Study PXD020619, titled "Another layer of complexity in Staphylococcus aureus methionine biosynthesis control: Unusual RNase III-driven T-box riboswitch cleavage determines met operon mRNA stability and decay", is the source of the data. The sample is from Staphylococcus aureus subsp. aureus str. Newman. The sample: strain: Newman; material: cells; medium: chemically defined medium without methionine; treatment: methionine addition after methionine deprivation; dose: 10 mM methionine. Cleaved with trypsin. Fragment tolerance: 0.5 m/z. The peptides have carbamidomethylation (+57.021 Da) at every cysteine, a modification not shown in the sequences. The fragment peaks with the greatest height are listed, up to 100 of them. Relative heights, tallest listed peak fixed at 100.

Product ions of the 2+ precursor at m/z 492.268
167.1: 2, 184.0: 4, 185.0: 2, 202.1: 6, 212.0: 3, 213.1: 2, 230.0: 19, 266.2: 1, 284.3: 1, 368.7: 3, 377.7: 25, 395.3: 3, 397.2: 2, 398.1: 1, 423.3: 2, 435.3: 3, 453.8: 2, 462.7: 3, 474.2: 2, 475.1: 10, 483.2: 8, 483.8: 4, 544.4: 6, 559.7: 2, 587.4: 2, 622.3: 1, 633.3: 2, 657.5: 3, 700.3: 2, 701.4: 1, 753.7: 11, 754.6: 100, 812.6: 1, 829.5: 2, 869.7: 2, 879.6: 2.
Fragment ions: 544.4 y4 | 657.5 y5 +I | 754.6 y6 +P | 377.7 y6(2+) | 435.3 y7(2+) +D | 230.0 b2 +ND | 212.0 b2-18 | 202.1 a2 | 483.2 precursor-18(2+)
Sequence: NDPIFLEK(+8) (0.99)
PTMs: a heavy SILAC label on K8 | Elemental formula: C39[13C]6H70N8[15N]2O14 | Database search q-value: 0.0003 | Organism: Staphylococcus aureus | Neutral mass: 982.521 Da